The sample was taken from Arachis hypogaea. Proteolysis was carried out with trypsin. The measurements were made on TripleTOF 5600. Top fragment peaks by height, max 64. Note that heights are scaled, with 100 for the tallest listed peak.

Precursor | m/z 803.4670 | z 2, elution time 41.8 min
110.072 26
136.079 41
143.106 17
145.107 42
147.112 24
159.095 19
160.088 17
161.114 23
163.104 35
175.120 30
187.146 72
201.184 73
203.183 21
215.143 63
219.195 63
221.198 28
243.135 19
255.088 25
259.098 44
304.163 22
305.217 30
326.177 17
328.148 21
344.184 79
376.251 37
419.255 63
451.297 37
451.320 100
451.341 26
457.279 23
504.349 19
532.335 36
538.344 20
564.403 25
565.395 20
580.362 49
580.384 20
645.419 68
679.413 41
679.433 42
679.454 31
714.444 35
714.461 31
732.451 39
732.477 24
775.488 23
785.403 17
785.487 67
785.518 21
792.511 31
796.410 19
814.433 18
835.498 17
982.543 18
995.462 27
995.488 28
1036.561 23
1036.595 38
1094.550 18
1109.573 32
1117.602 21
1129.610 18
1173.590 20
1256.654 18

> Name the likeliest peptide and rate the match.
TIEILDELVEK(+304.21) (prob. 0.99)

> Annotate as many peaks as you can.
187.146 [a2]; 215.143 [b2]; 305.217 [whole tag]; 326.177 [b3-H2O]; 344.184 [b3]; 451.320 [y1]; 580.362 [y2]; 679.433 [y3]; 775.488 [y4-NH3]; 792.511 [y4]; 796.410 [b7-H2O]; 814.433 [b7]; 1036.595 [y6]